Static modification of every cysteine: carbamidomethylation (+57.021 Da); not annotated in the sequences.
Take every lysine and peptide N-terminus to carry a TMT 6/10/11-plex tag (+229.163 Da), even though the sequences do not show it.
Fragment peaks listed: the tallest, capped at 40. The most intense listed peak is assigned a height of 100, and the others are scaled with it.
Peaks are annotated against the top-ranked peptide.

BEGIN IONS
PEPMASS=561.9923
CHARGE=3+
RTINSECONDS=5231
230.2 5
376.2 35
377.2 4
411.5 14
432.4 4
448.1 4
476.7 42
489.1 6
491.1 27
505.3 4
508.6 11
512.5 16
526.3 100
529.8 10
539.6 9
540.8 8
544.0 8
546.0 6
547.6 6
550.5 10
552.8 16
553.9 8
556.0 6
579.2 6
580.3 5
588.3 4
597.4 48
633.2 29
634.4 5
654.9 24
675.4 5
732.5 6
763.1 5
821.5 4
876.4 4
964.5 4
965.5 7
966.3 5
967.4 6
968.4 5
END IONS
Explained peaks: y1 at 376.2; y2 at 491.1; y4 at 633.2; y5 at 732.5; y6 2+ at 432.4; y8 2+ at 546.0; b5 at 821.5; b5 2+ at 411.5; b6 2+ at 476.7; b7 2+ at 526.3; b9 2+ at 597.4; b10 2+ at 654.9; b4-H2O at 675.4; b8-H2O 2+ at 552.8; b9-H2O 2+ at 588.3; precursor-H2O 3+ at 556.0; y1 13C at 377.2; y4 13C at 634.4
Interpretation: HLNVQMVAADK
Assignment confidence: 99%
Modifications: only the fixed ones | Theoretical neutral mass: 1682.9544 Da | Precursor error: +0.4 ppm | Residues the ladder does not order: H1-N3, V4-Q5

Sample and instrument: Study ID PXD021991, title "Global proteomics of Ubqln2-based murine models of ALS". Species listed for the study: Homo sapiens and Mus musculus. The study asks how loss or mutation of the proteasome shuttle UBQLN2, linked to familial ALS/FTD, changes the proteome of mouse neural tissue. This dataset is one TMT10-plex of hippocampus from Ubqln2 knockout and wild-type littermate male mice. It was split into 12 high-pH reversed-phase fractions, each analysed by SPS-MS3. Sample details: material: hippocampus; tmt channels: Ubqln2 knockout and wild type littermates mixed; method: TMT10-plex SPS-MS3, Orbitrap Fusion; fraction: 11. Cleaved with trypsin. The spectra were recorded with CID fragmentation. The fragment scans are low resolution (about ±0.5 m/z).